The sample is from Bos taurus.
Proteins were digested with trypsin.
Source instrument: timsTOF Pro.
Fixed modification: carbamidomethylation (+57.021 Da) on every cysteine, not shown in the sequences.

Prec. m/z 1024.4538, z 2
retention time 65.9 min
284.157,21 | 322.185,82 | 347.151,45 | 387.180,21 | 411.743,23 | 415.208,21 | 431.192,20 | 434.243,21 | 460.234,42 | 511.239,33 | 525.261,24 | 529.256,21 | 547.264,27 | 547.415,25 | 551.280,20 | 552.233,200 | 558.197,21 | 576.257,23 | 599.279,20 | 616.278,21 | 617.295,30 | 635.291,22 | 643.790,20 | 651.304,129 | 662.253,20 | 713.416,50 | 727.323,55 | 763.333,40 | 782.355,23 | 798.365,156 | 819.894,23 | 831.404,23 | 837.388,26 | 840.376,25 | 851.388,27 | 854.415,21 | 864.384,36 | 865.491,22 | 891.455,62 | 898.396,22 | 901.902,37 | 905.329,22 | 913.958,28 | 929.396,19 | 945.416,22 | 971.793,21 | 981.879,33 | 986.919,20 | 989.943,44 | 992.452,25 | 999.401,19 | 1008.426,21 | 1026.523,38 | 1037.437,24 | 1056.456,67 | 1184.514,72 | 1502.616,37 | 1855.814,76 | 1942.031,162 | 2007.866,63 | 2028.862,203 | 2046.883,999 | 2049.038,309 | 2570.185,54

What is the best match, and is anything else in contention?
#1 ASSTLSSETQEEFVDDFR (99%)

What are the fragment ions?
y2 (322.185), b4 (347.151), b5 (460.234), b6-H2O (529.256), b6 (547.264), y4 (552.233), b7-H2O (616.278), y5 (651.304), b8 (763.333), y6 (798.365), y14 2+ (851.388), b9 (864.384), y15 2+ (901.902), y16 2+ (945.416), b10 (992.452), y8 (1056.456), y9 (1184.514), b17-H2O (1855.814)

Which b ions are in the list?
b4, b5, b6, b8, b9 and b10.

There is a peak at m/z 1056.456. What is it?
You are looking at y8 at m/z 1056.456, which corresponds to the last 8 residues (EEFVDDFR), charge 1+.